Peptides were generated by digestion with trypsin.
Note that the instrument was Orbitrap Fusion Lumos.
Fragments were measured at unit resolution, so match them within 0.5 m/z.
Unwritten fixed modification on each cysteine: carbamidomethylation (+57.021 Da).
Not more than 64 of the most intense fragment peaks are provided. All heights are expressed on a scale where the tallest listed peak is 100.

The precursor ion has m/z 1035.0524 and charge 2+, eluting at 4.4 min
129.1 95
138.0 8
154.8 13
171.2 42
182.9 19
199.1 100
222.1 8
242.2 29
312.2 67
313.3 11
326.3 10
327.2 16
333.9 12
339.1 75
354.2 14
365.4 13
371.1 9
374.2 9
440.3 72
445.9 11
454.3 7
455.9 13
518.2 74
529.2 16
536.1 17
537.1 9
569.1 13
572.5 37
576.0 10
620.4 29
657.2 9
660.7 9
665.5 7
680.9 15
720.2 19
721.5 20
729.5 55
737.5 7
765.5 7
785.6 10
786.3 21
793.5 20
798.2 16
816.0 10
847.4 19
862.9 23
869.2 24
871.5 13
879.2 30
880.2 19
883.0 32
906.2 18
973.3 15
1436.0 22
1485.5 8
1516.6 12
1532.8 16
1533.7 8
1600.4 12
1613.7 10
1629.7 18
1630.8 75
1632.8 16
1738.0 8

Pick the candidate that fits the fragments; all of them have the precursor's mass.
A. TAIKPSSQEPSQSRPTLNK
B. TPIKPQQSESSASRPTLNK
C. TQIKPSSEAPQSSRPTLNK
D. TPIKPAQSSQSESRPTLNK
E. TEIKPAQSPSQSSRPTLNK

Answer: B
b and y ions with a match: 4 for A, 15 for B, 5 for C, 12 for D and 5 for E.

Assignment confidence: high
Peak identities: {"y1-H2O": 129.1, "a2": 171.2, "b2": 199.1, "b3": 312.2, "y3": 374.2, "b4": 440.3, "y5": 572.5, "b6": 665.5, "a7": 765.5, "b7": 793.5, "y14": 1532.8, "y14 isotope": 1533.7, "y15": 1629.7}